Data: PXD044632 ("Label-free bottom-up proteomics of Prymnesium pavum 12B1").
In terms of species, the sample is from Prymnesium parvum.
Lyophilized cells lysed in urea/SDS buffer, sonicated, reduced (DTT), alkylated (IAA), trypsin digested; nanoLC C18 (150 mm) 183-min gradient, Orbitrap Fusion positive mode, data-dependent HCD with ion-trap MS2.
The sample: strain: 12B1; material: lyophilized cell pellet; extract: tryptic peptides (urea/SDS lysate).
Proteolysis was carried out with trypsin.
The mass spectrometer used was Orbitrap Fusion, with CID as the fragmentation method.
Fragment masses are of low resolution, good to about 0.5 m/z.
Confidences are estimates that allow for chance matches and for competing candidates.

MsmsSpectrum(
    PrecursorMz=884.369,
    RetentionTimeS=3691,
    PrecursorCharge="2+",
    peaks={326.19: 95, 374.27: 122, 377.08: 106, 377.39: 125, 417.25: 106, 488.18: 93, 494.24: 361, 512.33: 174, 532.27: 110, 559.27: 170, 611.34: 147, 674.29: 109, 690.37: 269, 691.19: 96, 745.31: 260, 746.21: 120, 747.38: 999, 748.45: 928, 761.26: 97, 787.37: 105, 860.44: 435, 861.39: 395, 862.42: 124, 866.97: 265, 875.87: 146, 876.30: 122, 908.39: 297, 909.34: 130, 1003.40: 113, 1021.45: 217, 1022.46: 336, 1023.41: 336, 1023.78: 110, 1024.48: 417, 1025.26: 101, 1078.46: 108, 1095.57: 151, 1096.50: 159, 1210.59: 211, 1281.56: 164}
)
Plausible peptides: {"ADDDAADAYLGGTDGGGAR": 0.99}
PTMs: none
Theoretical neutral mass: 1766.7343 Da
Share of listed intensity explained: 44%
Bonds covered: 8 of 18
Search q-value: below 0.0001
Order not shown by the fragments: A1-A5, G12-T13, D14-R19
Marked peaks: y9 at 747.38 | y10 at 860.44 | b9 at 908.39 | y8 at 690.37 | b8 at 745.31 | b10 at 1021.45 | y11(2+) at 512.33 | b6 at 559.27 | b9+i at 909.34 | y9(2+) at 374.27 | b8+i at 746.21 | b10-18 at 1003.40 | y6 at 532.27 | b7 at 674.29 | b11 at 1078.46 | y5 or b4 at 417.25 | y8+i at 691.19 | b5 at 488.18